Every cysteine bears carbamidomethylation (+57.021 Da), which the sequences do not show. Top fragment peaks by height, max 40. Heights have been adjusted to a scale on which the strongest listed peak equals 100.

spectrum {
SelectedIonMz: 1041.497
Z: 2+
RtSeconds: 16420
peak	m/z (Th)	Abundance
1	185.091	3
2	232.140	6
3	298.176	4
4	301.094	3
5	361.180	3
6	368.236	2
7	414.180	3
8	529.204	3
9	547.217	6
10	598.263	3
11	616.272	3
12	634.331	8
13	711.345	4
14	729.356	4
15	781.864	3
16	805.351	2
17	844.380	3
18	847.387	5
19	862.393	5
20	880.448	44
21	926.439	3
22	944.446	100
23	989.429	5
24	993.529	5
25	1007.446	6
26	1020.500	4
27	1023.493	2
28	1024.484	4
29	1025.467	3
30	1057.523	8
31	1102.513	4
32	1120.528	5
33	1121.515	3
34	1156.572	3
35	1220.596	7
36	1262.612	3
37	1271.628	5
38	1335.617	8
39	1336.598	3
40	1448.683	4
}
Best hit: TTLCGTLDYLPPEM[Oxidation]IEGR
ID confidence: highly likely, 90%
Chemical formula: C89H144N22O31S2; Monoisotopic mass: 2080.9809 Da; Bonds covered: 8 of 17; Source protein: Aurora kinase A (AURKA, O14965); Protein positions: 287-304; Neutral mass: 2080.979 Da
Peak identities: 944.446 y8 | 880.448 y8-CH4SO | 1057.523 y9 | 1335.617 y11 | 1220.596 y10 | 1007.446 b9-H2O | 232.140 y2 | 1120.528 b10-H2O | 1271.628 y11-CH4SO | 847.387 y7 | 993.529 y9-CH4SO | 862.393 b8 | 298.176 b3-H2O | 1448.683 y12 | 729.356 b7-H2O | 616.272 b6-H2O | 1025.467 b9 | 185.091 b2-H2O | 361.180 y3 | 844.380 b8-H2O | 926.439 y8-H2O

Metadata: This one is from Homo sapiens. Kinase enrichment with multidrug inhibitor beads (MIB), tryptic digestion, LC-MS/MS on a 2 m monolithic silica-C18 column with a Q Exactive, data-dependent acquisition. The sample: extract: multidrug inhibitor bead kinase enrichment; method: 2 m monolithic silica-C18 column, Q Exactive. The protease used was trypsin. Precursors were fragmented using HCD.